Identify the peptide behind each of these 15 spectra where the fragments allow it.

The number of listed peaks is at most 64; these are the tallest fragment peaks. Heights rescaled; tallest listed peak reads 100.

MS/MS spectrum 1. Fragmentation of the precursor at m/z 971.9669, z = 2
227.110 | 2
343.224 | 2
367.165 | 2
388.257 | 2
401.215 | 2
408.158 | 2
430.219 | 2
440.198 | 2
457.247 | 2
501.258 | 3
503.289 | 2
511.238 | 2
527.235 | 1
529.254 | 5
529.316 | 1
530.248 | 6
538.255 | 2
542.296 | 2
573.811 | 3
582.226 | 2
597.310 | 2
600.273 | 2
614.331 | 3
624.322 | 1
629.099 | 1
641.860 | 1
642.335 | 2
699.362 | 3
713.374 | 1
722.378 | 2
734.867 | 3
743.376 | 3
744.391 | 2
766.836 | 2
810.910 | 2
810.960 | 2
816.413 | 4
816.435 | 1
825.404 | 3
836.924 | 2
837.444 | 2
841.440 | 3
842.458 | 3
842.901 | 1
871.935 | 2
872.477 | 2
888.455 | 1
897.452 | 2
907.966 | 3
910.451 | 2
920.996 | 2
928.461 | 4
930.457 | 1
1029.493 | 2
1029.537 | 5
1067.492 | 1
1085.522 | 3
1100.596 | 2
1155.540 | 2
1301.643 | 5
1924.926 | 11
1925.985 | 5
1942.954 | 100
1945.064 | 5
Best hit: EAAWAISNATSGGSHDQIK, 0.90
PTMs: none | Elemental formula: C82H127N25O30 | Precursor error: +0.6 ppm | Bond coverage: 9 of 18 | Protein's organism: Arabidopsis thaliana | Precursor neutral mass: 1941.919 Da
Explained peaks: 388.257 y3; 503.289 y4; 841.440 y8; 928.461 y9; 1029.493 y10; 1301.643 y13; 743.376 y15++; 871.935 y17++; 529.254 b5; 642.335 b6; 910.451 y9-H2O; 734.867 y15-NH3++; 440.198 b4-H2O; 511.238 b5-H2O; 624.322 b6-H2O; 825.404 b8-H2O; 1085.522 b11-NH3; 1942.954 p

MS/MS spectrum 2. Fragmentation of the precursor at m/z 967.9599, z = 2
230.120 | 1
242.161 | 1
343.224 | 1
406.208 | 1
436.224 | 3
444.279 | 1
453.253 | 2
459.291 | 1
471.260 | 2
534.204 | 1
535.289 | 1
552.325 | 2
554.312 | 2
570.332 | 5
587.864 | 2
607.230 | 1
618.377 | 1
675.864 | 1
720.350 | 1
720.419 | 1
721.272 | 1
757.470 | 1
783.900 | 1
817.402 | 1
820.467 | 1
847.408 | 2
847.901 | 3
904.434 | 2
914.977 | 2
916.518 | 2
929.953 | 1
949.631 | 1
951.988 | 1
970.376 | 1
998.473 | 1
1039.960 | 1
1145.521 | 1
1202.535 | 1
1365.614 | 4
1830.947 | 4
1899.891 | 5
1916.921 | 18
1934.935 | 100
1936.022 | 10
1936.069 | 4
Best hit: QLTQVYGFYDEC[Carbamidomethyl]QRK, 0.90
PTMs: carbamidomethylation on C12 | Elemental formula: C85H127N23O27S | Precursor error: +3.1 ppm | Bond coverage: 6 of 14 | Precursor neutral mass: 1933.905 Da
Explained peaks: 720.350 y5; 1145.521 y8; 1202.535 y9; 1365.614 y10; 847.408 y13++; 471.260 b4; 570.332 b5; 453.253 b4-H2O; 552.325 b5-H2O; 1934.935 p

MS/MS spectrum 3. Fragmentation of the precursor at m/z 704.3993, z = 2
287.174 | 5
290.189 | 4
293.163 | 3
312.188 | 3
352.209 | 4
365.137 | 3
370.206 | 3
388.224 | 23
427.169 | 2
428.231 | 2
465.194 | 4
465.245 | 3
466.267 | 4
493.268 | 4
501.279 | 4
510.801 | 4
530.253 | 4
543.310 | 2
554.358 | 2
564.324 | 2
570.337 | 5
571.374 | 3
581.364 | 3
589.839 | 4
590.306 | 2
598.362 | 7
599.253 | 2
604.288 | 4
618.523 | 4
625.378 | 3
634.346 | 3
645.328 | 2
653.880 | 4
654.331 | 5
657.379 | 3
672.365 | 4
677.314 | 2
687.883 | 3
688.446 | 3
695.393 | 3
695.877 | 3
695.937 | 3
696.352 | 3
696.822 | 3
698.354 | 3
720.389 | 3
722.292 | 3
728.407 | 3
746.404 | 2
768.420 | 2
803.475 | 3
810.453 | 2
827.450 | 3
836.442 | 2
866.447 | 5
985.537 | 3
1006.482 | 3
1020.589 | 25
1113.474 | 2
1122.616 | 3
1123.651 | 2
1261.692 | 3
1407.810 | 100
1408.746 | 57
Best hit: TGKTPLSTYLAQK, 0.65; TGKTPLSTYIAQK, 0.20
The I/L forms fit the peaks equally well.
Precursor neutral mass: 1406.784 Da
Explained peaks (best match): 1020.589 y9; 510.801 y9++; 653.880 y12++; 287.174 b3; 388.224 b4; 598.362 b6; 1261.692 b12; 695.393 p-H2O++

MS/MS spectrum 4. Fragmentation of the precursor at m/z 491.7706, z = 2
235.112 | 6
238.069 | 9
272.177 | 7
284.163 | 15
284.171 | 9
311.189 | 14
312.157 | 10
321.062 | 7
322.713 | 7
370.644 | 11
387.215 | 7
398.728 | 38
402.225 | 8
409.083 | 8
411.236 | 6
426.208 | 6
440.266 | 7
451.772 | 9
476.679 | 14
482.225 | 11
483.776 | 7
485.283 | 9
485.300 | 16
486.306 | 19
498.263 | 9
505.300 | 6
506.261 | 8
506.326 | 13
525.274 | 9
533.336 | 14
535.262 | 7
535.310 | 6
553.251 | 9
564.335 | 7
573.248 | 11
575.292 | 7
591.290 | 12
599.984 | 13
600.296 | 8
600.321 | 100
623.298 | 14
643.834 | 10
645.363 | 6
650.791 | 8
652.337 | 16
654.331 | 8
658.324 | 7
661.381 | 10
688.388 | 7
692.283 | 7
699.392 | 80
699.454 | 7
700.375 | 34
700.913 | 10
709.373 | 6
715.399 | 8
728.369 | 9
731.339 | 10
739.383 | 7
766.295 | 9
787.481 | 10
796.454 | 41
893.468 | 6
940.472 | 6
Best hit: VSPVDVNPR, 0.90
PTMs: none | Elemental formula: C42H71N13O14 | Precursor error: +2.3 ppm | Bond coverage: 5 of 8 | Precursor neutral mass: 981.527 Da
Explained peaks: 272.177 y2; 485.283 y4; 600.321 y5; 699.392 y6; 796.454 y7; 398.728 y7++; 284.163 b3; 498.263 b5; 426.208 internal-DVNP; 525.274 internal-PVDVN

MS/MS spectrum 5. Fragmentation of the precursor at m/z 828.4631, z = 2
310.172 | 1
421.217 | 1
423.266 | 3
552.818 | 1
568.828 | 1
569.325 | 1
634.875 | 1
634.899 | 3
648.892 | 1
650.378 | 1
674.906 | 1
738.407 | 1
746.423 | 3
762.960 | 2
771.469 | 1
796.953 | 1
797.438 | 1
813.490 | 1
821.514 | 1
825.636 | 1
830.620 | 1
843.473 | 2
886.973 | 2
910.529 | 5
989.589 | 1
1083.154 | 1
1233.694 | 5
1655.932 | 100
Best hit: MLDAIRLPPPELYK, 0.90
PTMs: none | Elemental formula: C77H126N18O20S | Precursor error: -0.0 ppm | Bond coverage: 7 of 13 | Precursor neutral mass: 1654.912 Da
Explained peaks: 310.172 y2; 423.266 y3; 746.423 y6; 843.473 y7; 648.892 y11++; 762.960 y13++; 813.490 b7; 910.529 b8; 552.818 b10++; 1233.694 b11; 989.589 b9-H2O; 1655.932 p

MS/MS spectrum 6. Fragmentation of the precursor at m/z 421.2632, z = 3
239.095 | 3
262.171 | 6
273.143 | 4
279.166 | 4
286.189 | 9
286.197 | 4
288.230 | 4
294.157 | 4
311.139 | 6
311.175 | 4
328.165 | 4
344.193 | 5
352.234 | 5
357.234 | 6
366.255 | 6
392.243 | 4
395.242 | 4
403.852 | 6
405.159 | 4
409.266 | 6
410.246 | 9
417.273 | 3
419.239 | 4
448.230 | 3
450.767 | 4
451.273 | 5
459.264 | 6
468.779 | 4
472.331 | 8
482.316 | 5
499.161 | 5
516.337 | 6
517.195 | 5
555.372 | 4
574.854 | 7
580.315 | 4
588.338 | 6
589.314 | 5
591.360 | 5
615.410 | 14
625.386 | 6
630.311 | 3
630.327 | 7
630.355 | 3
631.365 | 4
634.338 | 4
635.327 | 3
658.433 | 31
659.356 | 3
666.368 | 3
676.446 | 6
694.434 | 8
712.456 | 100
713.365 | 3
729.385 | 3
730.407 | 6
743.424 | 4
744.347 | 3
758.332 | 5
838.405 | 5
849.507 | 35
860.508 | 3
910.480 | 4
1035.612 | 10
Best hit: ILVSHPVNVKR, 0.99
PTMs: none | Elemental formula: C57H100N18O14 | Precursor error: +0.9 ppm | Bond coverage: 8 of 10 | Precursor neutral mass: 1260.768 Da
Explained peaks: 516.337 y4; 615.410 y5; 712.456 y6; 849.507 y7; 468.779 y8++; 1035.612 y9; 574.854 y10++; 860.508 b8; 286.189 y2-NH3; 311.175 internal-PVN; 410.246 internal-PVNV

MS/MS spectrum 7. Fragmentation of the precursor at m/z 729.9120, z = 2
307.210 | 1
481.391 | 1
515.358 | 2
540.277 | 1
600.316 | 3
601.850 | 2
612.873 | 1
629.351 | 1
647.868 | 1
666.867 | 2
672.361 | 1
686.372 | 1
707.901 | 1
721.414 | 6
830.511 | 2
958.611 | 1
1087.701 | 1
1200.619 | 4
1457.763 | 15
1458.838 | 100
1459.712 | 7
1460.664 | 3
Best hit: KEDQKTVDAALIK, 0.90
PTMs: none | Elemental formula: C63H111N17O22 | Precursor error: +0.3 ppm | Bond coverage: 4 of 12 | Precursor neutral mass: 1457.809 Da
Explained peaks: 515.358 y5; 830.511 y8; 958.611 y9; 600.316 b11++

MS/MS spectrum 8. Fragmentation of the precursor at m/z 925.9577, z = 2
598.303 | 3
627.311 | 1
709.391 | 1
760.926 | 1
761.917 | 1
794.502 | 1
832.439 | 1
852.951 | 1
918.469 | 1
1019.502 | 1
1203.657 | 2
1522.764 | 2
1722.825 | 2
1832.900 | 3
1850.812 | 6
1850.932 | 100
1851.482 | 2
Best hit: KNEYNQNKPTDIVC[Carbamidomethyl]K, 0.60
Precursor neutral mass: 1849.901 Da
Explained peaks: 832.439 y7; 1722.825 y14; 1019.502 b8

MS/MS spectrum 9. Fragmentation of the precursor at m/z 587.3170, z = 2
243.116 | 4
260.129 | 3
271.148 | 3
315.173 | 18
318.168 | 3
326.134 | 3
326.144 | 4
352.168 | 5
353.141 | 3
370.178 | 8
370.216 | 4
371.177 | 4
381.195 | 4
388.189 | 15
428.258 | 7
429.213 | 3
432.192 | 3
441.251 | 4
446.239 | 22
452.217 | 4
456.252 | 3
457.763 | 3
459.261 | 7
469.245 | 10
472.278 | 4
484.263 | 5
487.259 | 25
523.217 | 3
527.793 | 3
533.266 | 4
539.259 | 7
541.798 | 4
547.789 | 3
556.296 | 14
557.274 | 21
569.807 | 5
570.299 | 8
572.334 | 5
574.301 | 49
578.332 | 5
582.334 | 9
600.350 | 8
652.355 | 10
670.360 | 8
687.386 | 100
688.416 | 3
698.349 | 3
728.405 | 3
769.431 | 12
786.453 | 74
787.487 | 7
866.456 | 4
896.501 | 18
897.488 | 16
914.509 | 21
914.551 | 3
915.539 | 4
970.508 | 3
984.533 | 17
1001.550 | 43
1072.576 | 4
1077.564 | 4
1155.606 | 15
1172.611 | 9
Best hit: TASQVIQNQGK, 0.99
PTMs: none | Elemental formula: C48H84N16O18 | Precursor error: +3.8 ppm | Bond coverage: 8 of 10 | Precursor neutral mass: 1172.619 Da
Explained peaks: 446.239 y4; 574.301 y5; 687.386 y6; 786.453 y7; 914.509 y8; 457.763 y8++; 1001.550 y9; 1072.576 y10; 260.129 b3; 388.189 b4; 487.259 b5; 600.350 b6; 728.405 b7; 970.508 b9; 315.173 y3-NH3; 429.213 y4-NH3; 557.274 y5-NH3; 670.360 y6-NH3; 769.431 y7-NH3; 897.488 y8-NH3; 984.533 y9-NH3; 527.793 y10-H2O++; 370.178 b4-H2O; 469.245 b5-H2O; 582.334 b6-H2O; 459.261 a5; 428.258 internal-SQVI

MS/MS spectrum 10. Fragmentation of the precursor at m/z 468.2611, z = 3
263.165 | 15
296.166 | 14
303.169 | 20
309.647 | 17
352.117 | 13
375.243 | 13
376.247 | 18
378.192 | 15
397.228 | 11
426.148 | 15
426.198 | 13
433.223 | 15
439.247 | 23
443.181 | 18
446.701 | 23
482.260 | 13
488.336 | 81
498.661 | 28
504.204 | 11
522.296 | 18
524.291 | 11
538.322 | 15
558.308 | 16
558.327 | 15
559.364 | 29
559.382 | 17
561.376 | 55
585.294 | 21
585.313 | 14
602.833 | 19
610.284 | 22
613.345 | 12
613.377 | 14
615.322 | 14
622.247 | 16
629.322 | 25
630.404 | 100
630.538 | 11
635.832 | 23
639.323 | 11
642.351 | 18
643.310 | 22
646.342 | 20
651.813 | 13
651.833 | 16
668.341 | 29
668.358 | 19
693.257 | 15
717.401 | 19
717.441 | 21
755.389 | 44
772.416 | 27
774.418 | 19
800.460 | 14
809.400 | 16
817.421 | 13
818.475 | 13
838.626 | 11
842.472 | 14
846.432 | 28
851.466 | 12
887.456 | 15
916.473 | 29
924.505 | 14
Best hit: KAQQETSAALLSR, 0.85
PTMs: none | Elemental formula: C58H103N19O21 | Precursor error: +2.8 ppm | Bond coverage: 3 of 12 | Precursor neutral mass: 1401.761 Da
Explained peaks: 559.364 y5; 630.404 y6; 818.475 y8; 585.294 b5; 613.377 y6-NH3; 800.460 y8-H2O; 629.322 y12-NH3++; 668.341 b6-H2O; 378.192 b7-H2O++

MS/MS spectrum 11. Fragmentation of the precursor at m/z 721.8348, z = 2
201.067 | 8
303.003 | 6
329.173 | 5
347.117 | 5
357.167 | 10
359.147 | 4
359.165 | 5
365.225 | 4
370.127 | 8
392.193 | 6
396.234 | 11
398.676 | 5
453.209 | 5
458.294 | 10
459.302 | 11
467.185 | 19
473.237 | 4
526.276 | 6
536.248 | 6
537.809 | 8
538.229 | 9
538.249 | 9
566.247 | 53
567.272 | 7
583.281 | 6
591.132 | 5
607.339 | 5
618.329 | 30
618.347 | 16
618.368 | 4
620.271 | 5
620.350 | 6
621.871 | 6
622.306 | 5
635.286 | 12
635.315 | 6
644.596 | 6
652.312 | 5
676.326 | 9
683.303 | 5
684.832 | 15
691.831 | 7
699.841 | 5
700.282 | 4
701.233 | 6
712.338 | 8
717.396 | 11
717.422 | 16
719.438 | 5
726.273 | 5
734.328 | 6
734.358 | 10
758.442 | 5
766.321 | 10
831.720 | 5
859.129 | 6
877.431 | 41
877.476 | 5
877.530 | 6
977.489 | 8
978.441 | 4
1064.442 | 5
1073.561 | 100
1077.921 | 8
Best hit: [Gln->pyro-Glu]-QEEPVC[Carbamidomethyl]VC[Carbamidomethyl]PTLK, 0.99
PTMs: cyclisation to pyroglutamate on the N-terminus, carbamidomethylation on C6 and carbamidomethylation on C8 | Elemental formula: C61H99N15O21S2 | Precursor error: -2.1 ppm | Bond coverage: 6 of 11 | Protein's organism: Arabidopsis thaliana | Precursor neutral mass: 1441.655 Da
Explained peaks: 458.294 y4; 618.329 y5; 717.396 y6; 877.431 y7; 1073.561 y9; 370.127 b3; 467.185 b4; 566.247 b5; 726.273 b6; 538.249 a5

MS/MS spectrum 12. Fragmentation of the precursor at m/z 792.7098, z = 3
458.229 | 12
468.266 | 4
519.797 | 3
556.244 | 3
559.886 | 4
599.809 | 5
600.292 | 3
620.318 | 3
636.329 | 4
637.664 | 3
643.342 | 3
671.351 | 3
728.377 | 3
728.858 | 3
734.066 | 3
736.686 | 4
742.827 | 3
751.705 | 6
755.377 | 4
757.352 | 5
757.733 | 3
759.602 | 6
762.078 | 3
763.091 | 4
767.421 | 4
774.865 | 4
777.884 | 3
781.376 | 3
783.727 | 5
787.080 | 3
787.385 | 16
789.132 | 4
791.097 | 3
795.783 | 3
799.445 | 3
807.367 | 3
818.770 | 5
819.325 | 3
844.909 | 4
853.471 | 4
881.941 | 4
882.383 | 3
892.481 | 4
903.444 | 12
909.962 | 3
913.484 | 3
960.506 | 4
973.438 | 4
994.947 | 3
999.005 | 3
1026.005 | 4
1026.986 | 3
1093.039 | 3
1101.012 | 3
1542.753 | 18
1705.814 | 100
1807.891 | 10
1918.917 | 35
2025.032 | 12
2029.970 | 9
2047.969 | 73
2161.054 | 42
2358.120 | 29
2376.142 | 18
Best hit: NTLENVYSWAC[Carbamidomethyl]GRPTSLHDR, 0.90
PTMs: carbamidomethylation on C11 | Elemental formula: C101H154N32O33S | Precursor error: -0.0 ppm | Bond coverage: 7 of 19 | Precursor neutral mass: 2375.108 Da
Explained peaks: 728.377 y6; 599.809 y10++; 1542.753 y13; 1705.814 y14; 1918.917 y16; 2047.969 y17; 2161.054 y18; 458.229 b4; 671.351 b6; 2029.970 y17-H2O; 903.444 b8-H2O; 2376.142 p

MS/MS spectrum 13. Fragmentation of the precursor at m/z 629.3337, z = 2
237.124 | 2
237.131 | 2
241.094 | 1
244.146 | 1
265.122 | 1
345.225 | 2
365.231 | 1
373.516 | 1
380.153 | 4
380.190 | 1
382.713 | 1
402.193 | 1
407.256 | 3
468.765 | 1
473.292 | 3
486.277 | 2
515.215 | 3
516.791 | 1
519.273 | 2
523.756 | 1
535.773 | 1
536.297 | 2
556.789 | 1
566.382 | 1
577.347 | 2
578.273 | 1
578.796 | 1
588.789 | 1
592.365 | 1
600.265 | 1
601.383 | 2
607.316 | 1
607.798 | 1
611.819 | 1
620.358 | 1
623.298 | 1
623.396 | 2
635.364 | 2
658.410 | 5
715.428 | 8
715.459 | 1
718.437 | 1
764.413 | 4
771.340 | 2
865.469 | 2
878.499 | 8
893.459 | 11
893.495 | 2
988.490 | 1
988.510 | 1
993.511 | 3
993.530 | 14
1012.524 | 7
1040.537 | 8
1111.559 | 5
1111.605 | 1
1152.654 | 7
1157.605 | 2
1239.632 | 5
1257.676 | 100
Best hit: LRHEVEEFAK, 0.90
PTMs: none | Elemental formula: C56H88N16O17 | Precursor error: +1.2 ppm | Bond coverage: 8 of 9 | Precursor neutral mass: 1256.653 Da
Explained peaks: 623.298 y5; 988.490 y8; 407.256 b3; 536.297 b4; 635.364 b5; 764.413 b6; 382.713 b6++; 893.459 b7; 1040.537 b8; 1111.559 b9; 519.273 b4-NH3; 1257.676 p

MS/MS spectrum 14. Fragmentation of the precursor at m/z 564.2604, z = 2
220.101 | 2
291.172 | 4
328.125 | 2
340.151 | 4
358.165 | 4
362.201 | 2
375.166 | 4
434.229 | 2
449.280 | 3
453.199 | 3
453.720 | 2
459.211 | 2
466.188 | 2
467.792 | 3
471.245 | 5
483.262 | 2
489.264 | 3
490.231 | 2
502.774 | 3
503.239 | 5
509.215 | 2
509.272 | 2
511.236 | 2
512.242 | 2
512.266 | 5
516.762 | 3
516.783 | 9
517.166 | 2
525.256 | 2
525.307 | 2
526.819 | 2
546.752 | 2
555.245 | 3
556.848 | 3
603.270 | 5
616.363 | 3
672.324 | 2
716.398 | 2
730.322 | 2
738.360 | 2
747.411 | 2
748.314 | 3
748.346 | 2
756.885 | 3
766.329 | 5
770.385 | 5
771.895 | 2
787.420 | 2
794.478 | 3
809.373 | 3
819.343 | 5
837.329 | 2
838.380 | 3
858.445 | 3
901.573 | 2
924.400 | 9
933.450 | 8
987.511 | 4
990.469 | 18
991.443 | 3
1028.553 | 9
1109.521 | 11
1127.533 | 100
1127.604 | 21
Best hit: HGYTGSYASGK, 0.90
PTMs: none | Elemental formula: C49H70N14O17 | Precursor error: +1.7 ppm | Bond coverage: 7 of 10 | Precursor neutral mass: 1126.506 Da
Explained peaks: 291.172 y3; 770.385 y8; 933.450 y9; 990.469 y10; 459.211 b4; 766.329 b7; 924.400 b9; 748.314 b7-H2O; 1127.533 p

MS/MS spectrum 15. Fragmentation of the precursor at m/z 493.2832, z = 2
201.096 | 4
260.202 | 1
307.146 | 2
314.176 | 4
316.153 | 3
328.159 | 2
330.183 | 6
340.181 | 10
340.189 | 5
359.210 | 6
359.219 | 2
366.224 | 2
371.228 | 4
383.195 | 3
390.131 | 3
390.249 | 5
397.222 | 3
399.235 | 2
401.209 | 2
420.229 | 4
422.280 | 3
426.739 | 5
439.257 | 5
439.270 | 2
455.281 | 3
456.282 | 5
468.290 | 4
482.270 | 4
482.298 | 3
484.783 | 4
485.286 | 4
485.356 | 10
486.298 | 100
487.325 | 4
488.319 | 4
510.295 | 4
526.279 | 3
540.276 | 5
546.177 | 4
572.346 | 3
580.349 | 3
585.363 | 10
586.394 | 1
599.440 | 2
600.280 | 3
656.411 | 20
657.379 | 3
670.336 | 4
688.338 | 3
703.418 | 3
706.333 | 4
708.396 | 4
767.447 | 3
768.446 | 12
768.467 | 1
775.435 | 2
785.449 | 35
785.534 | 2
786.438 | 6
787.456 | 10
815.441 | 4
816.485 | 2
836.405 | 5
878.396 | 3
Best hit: SIEAVPELK, 0.99
PTMs: none | Elemental formula: C44H76N10O15 | Precursor error: +2.7 ppm | Bond coverage: 5 of 8 | Precursor neutral mass: 984.552 Da
Explained peaks: 260.202 y2; 486.298 y4; 585.363 y5; 656.411 y6; 785.449 y7; 401.209 b4; 371.228 y3-H2O; 468.290 y4-H2O; 767.447 y7-H2O; 383.195 b4-H2O; 482.270 b5-H2O; 484.783 p-NH3++; 314.176 internal-IEA; 340.189 internal-PEL; 485.286 p-NH3++ isotope

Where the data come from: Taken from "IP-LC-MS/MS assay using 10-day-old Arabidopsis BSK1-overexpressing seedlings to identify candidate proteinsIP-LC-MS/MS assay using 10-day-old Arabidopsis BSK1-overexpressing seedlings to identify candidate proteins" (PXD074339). Species sampled: Arabidopsis thaliana. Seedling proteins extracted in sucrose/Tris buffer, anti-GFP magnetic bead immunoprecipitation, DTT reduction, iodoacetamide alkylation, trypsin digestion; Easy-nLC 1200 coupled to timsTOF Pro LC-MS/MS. Proteins were digested with trypsin. MS2 spectra: CID, acquired on timsTOF Pro.